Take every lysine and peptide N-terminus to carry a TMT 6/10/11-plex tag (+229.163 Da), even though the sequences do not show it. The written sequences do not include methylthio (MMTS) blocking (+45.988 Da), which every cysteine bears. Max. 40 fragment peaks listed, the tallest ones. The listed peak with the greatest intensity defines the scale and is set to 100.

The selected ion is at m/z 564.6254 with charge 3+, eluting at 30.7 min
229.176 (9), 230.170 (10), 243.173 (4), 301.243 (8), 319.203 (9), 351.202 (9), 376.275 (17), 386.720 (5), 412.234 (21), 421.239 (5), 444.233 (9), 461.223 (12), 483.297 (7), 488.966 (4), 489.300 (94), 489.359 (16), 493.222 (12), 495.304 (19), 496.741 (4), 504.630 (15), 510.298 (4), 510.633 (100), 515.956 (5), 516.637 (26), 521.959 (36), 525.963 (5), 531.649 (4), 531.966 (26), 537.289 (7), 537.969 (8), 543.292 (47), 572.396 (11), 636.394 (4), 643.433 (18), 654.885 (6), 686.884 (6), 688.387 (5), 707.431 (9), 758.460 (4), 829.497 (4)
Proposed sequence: VRM[+15.9949]S[+79.9663]ADAM[+15.9949]LK, high, 99%
Intensity explained: 34%
Organism: Mus musculus
Residues whose order the peaks leave open: V1-R2, M3-D6
Fragment assignments: [(543.292, "prec-CH4SO 3+"), (531.966, "prec-H3PO4 3+"), (643.433, "y4-CH4SO"), (376.275, "y1"), (489.359, "y2"), (493.222, "b6 2+"), (572.396, "y3-CH4SO"), (230.170, "tag ion"), (351.202, "b4-H3PO4 2+"), (444.233, "b6-H3PO4 2+"), (707.431, "y4"), (301.243, "a1"), (386.720, "b5-H3PO4 2+"), (829.497, "y6-CH4SO"), (758.460, "y5-CH4SO"), (243.173, "b2 2+"), (636.394, "y3")]

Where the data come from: This sample is of Mus musculus origin. The sample: strain: C57BL/6J; material: quadriceps muscle; extract: TiO2 phosphopeptide enrichment (acetyl-lysine flow-through); sex: female; mixed groups: young, aged, aged + Corylin, pooled reference. Proteolytic enzyme: trypsin. Recorded on Orbitrap Fusion Lumos.